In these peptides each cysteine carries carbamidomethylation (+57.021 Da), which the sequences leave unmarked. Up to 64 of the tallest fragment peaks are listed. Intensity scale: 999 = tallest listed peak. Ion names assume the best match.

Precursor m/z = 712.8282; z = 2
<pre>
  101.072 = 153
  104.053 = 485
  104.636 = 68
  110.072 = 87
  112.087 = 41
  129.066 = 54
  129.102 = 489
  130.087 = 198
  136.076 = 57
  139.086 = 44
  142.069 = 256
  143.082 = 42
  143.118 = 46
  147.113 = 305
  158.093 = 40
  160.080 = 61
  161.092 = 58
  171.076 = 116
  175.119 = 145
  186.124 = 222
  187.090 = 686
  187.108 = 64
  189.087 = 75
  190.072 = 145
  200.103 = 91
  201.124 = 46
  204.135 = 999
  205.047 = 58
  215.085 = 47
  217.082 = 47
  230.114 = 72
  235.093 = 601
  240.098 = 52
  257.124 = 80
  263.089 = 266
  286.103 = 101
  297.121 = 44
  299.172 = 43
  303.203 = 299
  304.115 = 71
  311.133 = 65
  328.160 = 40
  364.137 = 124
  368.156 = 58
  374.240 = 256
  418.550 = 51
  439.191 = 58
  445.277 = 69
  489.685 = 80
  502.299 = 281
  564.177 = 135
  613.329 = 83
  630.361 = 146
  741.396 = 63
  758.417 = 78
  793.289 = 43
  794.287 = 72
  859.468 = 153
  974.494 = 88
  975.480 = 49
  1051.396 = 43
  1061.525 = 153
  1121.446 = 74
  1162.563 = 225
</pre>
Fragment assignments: y(1) +K = 147.113; y(2) +G = 204.135; y(3) +V = 303.203; y(4) +A = 374.240; y(5) +A = 445.277; y(6) +G = 502.299; y(7) +Q = 630.361; y(8) +Q = 758.417; y(9) +T = 859.468; y(10) +D = 974.494; y(11) +S = 1061.525; y(12) +T = 1162.563; b(2) +MM = 263.089; b(3) +T = 364.137; y(1)-H2O = 129.102; y(1)-NH3 = 130.087; y(2)-H2O = 186.124; y(2)-NH3 = 187.108; y(7)-NH3 = 613.329; y(8)-NH3 = 741.396; a(2) = 235.093; int GA = 129.066; int AA = 143.082; int TS-CO = 161.092; int TS-H2O = 171.076; int TS = 189.087; int GAA = 200.103; int DT = 217.082; int TQ = 230.114; int QQ = 257.124; int TSD-H2O = 286.103; int GAAV = 299.172; int TSD = 304.115; int QGAA = 328.160; Imm-Q = 101.072; Imm-M = 104.053
Suggested sequence: MMTSDTQQGAAVGK, 99%
Theoretical neutral mass: 1423.6435 Da
Precursor error: -1.2 ppm
Bond coverage: 12 of 13
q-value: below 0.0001
Protein match: Receptor family ligand-binding protein (L490_1822, A0ABR4RCL6)
Protein positions: 176-189
Protein's organism: Bordetella bronchiseptica
Residues the ladder does not order: none

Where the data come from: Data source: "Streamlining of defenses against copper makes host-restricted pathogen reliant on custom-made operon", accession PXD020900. The specimen is from Bordetella bronchiseptica. Recorded for this sample: material: cells; medium: Stainer-Scholte medium. The sample was digested using trypsin. Data were collected on Q Exactive.